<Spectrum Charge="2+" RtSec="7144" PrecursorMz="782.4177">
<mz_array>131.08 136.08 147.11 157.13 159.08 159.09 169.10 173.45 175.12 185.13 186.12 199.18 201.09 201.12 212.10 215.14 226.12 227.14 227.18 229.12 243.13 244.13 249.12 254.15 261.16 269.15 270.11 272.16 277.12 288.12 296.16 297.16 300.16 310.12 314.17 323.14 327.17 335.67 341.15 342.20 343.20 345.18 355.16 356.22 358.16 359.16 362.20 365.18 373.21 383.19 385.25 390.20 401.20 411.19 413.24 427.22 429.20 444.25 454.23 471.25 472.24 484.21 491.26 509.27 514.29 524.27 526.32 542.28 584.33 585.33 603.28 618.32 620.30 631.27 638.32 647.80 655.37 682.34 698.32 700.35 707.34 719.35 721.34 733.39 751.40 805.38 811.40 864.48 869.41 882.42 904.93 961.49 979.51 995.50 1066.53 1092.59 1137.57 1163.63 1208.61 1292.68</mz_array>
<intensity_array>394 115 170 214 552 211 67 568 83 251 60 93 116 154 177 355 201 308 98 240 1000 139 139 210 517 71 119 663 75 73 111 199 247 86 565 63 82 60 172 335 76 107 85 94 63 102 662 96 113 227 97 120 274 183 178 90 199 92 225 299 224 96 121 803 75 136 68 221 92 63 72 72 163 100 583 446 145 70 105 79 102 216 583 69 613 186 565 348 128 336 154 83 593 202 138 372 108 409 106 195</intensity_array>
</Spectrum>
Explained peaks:
147.11 y1
261.16 y2
362.20 y3
509.27 y4
638.32 y5
751.40 y6
864.48 y7
979.51 y8
1092.59 y9
1163.63 y10
1292.68 y11
159.08 b2
272.16 b3
401.20 b4
472.24 b5
585.33 b6
700.35 b7
244.13 y2-17
345.18 y3-17
491.26 y4-18
620.30 y5-18
733.39 y6-18
254.15 b3-18
383.19 b4-18
454.23 b5-18
682.34 b7-18
131.08 a2
373.21 a4
444.25 a5
157.13 int. AL-28
185.13 int. AL
199.18 int. IL-28
201.09 int. EA
201.12 int. LD-28
215.14 int. LE-28
227.18 int. IL
229.12 int. LD
243.13 int. LE
249.12 int. FT
277.12 int. EF
296.16 int. ALE-18
300.16 int. ALD
314.17 int. ALE
342.20 int. LDI
356.22 int. ILE
390.20 int. LEF
413.24 int. ALDI
429.20 int. EALD
471.25 int. DILE
Likeliest peptide: SALEALDILEFTNK
How sure: firm
Mods: none; Chemical formula: C70H114N16O24; Intensity explained: 63%; Bond coverage: 12 of 13; Protein match: Large ribosomal subunit protein uL22 (rplV, Q8RIG0); Measured neutral mass: 1562.821 Da; Order not shown by the fragments: S1-A2
Looks chimeric with: RFC(+57.02)PHIPQEEFPAQALAAAIYVEC(+57.02)GVR/4 at m/z 783.14, with y1 175.12, b5 698.32, y6 719.35, b6 811.40, y7 882.42, y8 995.50, y9 1066.53, y10 1137.57, y11 1208.61

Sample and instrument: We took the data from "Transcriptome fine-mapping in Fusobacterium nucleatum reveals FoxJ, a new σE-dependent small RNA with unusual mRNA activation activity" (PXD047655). This one is from Fusobacterium nucleatum subsp. nucleatum ATCC 23726. Experimental condition: strain: ATCC 23726; material: cells; genome: NZ_CP028109.1. Digestion of the proteins employed trypsin. Acquisition details: instrument Orbitrap Fusion, fragmentation HCD.